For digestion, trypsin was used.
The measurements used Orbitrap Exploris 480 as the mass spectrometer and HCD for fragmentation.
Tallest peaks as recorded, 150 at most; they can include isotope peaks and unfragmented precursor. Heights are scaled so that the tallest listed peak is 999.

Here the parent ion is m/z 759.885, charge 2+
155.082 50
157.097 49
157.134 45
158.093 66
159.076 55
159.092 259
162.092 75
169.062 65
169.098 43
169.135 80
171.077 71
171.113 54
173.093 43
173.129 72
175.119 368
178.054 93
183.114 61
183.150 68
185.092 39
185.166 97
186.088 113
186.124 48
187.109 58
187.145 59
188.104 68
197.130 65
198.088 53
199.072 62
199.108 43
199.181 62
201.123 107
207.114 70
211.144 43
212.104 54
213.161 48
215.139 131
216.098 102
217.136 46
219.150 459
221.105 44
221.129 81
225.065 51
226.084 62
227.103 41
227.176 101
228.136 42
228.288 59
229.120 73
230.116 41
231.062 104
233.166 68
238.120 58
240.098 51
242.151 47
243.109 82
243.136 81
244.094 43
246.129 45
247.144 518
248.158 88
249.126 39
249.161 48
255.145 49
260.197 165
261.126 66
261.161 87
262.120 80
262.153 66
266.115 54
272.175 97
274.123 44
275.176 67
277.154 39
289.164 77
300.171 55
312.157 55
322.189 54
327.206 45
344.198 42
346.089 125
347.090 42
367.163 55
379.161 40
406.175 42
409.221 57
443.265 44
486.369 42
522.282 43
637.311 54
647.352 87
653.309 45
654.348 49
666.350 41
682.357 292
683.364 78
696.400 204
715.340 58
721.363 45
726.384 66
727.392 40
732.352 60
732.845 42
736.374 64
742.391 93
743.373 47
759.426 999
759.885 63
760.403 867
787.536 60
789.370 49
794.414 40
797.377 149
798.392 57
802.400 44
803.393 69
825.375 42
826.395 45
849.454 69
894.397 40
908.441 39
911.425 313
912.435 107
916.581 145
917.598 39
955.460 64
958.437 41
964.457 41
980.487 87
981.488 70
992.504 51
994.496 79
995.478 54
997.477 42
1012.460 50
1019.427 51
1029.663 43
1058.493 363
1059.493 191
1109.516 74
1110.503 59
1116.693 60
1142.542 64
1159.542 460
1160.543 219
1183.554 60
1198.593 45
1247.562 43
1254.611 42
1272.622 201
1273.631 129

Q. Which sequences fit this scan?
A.
- VFLTFNDGSYLSR, confident

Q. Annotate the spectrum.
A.
247.144	b2
1159.542	y10
219.150	a2
175.119	y1
1058.493	y9
911.425	y8
682.357	y6
1160.543	y10 M+1
1272.622	y11
1059.493	y9 M+1
797.377	y7
1273.631	y11 M+1
912.435	y8 M+1
683.364	y6 M+1
158.093	y1-17
262.153	y2
759.885	precursor^2
443.265	b4-18
1254.611	y11-18
894.397	y8-17

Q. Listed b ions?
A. b2.

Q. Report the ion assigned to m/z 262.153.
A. That's y2 at m/z 262.153, in other words the last 2 residues (SR), charge 1+.